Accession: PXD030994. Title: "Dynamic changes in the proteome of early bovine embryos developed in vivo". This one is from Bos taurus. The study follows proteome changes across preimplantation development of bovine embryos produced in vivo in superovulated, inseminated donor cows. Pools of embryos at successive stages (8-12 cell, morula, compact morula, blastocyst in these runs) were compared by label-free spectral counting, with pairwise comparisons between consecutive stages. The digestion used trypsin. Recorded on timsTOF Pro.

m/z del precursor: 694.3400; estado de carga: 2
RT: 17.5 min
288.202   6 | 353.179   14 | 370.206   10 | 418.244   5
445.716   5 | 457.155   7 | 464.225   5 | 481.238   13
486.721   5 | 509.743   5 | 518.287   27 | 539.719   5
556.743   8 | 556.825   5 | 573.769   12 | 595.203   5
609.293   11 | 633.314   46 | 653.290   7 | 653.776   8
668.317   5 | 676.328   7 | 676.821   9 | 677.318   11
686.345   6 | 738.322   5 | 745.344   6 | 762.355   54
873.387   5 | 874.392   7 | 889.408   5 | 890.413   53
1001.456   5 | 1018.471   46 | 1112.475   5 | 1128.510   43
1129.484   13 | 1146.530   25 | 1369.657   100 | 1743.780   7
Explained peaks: 288.20 is y2 +IR, 518.29 is y4 +TE, 633.31 is y5 +D, 762.36 is y6 +E, 890.41 is y7 +Q, 445.72 is y7++, 1018.47 is y8 +Q, 509.74 is y8++, 1146.53 is y9 +Q, 573.77 is y9++, 370.21 is b3 +QLQ, 873.39 is y7-NH3, 1001.46 is y8-NH3, 1128.51 is y9-H2O, 353.18 is b3-NH3, 481.24 is b4-NH3, 609.29 is b5-NH3
Likeliest peptide: QLQQQEDTEIR (prob. 0.99)
Modifications: none; Chemical formula: C56H94N18O23; Theoretical neutral mass: 1386.6739 Da; Share of listed intensity explained: 61%; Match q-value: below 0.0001; Protein's organism: Bos taurus; Measured neutral mass: 1386.665 Da; Order not fixed by the main ion series: Q1-L2, T8-E9, I10-R11